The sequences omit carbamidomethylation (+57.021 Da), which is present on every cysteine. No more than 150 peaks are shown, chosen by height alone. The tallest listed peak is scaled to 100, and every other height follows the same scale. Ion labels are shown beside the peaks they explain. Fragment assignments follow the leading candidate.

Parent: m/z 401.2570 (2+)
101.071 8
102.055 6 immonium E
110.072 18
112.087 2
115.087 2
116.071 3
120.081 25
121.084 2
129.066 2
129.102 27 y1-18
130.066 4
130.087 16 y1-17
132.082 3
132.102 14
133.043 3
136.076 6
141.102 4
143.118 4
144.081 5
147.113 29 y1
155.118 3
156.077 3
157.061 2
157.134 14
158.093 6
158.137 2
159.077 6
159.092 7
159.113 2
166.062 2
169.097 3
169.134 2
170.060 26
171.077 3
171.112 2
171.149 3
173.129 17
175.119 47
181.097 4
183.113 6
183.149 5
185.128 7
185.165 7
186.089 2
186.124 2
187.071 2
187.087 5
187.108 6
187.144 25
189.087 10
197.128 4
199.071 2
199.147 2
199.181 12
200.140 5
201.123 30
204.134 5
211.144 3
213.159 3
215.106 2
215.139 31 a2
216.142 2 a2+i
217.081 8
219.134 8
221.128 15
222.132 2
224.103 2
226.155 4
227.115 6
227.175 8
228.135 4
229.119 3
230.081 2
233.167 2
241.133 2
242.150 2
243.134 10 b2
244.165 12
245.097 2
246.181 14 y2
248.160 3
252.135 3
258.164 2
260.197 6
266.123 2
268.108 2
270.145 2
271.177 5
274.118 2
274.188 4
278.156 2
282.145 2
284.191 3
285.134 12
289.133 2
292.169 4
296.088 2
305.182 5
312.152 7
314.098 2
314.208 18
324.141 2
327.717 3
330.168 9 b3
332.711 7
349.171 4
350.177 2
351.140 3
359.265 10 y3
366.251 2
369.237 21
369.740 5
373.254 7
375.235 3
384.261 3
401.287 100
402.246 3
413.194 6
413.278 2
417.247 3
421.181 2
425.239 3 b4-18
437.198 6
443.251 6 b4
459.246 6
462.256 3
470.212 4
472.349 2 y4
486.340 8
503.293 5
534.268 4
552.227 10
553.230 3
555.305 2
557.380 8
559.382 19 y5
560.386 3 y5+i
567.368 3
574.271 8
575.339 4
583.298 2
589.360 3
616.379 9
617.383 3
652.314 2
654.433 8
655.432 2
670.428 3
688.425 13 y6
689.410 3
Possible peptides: {"LESILVK": "95%"}
Precursor mass error: -1.6 ppm
Intensity explained: 19%
Bonds covered: 6 of 6
Neutral mass: 800.499 Da
Order taken from the database: none

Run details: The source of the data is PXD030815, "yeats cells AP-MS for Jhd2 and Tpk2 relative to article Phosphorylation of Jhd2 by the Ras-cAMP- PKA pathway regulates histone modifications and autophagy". The sample comes from Saccharomyces cerevisiae. Peptides were generated by digestion with trypsin. Fragmentation was carried out by HCD, with Q Exactive HF as the instrument.